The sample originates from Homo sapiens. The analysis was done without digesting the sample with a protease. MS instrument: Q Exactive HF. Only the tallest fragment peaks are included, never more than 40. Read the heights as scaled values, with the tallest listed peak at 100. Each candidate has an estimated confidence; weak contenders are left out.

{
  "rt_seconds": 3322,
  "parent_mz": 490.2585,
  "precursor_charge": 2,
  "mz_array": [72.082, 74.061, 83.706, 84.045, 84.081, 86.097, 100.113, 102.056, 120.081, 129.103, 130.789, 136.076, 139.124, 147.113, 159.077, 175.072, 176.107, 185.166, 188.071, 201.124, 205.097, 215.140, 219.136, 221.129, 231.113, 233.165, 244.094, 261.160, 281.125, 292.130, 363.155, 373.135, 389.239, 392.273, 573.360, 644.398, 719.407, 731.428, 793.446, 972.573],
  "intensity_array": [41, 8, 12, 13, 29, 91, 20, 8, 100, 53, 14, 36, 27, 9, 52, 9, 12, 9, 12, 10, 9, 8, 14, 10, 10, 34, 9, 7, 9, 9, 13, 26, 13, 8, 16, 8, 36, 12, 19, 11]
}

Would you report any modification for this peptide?
Modifications to report: none.

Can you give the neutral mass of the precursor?
It is 978.502 Da, since (m/z − 1.00728) × 2 gives that value.

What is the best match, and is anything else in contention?
DAGYAILEK 99%

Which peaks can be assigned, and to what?
y1 = 147.113; y3 = 389.239; y5 = 573.360; y7 = 793.446; b3 = 244.094; y1-H2O = 129.103; y6-NH3 = 719.407; a2 = 159.077; internal-AGY = 292.130; imm E-H2O = 84.045; imm K-NH3 = 84.081; imm L/I = 86.097; imm E = 102.056; imm Y = 136.076

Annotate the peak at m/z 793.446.
The signal at m/z 793.446 is annotated y7: the last 7 residues (GYAILEK), charge 1+.

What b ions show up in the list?
b3.

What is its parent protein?
RNA-binding protein 10 (RBM10, P98175), residues 691 to 699.